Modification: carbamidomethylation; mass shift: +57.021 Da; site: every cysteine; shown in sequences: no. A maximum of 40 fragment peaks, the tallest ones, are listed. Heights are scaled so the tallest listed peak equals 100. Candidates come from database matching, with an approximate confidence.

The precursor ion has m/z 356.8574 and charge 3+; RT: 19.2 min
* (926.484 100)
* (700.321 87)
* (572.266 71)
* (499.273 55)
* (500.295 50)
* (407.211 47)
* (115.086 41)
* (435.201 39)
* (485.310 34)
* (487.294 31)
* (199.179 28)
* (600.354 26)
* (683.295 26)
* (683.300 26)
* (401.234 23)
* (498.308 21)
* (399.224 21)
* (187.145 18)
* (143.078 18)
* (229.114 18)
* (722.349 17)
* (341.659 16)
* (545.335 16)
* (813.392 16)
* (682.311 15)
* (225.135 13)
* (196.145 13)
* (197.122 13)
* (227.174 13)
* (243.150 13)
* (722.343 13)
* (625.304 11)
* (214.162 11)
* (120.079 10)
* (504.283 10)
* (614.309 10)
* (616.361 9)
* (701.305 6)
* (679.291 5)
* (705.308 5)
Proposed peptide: AALIQHMER 99%
Modifications: none | Chemical formula: C45H77N15O13S | Error: -3.9 ppm | Cleavages seen: 6 of 8 | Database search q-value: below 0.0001 | Precursor neutral mass: 1067.550 Da | Residues whose order the peaks leave open: M7-R9
Marked peaks: 115.09 is a2, 227.17 is internal LI, 341.66 is y5-18^2, 407.21 is y6^2, 435.20 is y3, 499.27 is y8^2, 572.27 is y4, 616.36 is b6-18, 682.31 is y5-18, 683.30 is y5-17, 700.32 is y5, 813.39 is y6, 926.48 is y7

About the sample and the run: The sample was digested using trypsin.